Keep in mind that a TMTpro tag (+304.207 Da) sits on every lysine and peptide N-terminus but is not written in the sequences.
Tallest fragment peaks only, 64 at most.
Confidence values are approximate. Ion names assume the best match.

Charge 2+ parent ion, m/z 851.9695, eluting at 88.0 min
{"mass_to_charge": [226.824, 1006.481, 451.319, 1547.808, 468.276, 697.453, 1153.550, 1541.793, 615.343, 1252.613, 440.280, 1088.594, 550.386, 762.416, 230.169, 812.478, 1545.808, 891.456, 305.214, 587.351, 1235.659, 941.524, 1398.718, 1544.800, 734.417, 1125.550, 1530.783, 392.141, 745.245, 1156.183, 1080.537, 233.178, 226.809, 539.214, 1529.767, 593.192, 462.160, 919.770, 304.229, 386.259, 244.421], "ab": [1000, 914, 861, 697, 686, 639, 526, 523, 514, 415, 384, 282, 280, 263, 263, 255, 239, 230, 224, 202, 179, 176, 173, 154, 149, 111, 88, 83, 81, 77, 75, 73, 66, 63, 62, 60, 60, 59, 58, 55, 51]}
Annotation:
- y1 +K, 451.319
- y2 +V, 550.386
- y3 +F, 697.453
- y4 +D, 812.478
- y5 +E, 941.524
- y6 +F, 1088.594
- y7 +F, 1235.659
- b1 +Y, 468.276
- b2 +F, 615.343
- b3 +F, 762.416
- b4 +E, 891.456
- b5 +D, 1006.481
- b6 +F, 1153.550
- b7 +V, 1252.613
- a1, 440.280
- a2, 587.351
- a3, 734.417
- a6, 1125.550
- int(FED), 392.141
- int(FFED), 539.214
- whole tag, 305.214
Peptide: YFFEDFVK (99%)
Mods: only the fixed ones
Molecular formula: C72[13C]14H121N11[15N]4O20
Theoretical neutral mass: 1701.9263 Da
Matched intensity: 66%
Bond coverage: 7 of 7
Protein: Putative hydrolase (Bd3462, Q6MHS7)
Residues whose order the peaks leave open: none

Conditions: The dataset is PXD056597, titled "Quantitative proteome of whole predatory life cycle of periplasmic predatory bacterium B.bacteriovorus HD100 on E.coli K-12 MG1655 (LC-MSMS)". The sample derives from Bdellovibrio bacteriovorus HD100. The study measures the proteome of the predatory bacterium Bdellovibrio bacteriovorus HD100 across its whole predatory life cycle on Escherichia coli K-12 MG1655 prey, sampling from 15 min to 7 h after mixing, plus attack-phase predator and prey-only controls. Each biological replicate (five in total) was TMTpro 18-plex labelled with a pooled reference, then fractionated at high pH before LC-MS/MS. Recorded for this sample: strain: HD100 and K-12 MG1655; material: cell pellet; genotype: wild type; medium: Ca/HEPES buffer. Digestion was done with trypsin. For these measurements the instrument was Orbitrap Fusion Lumos.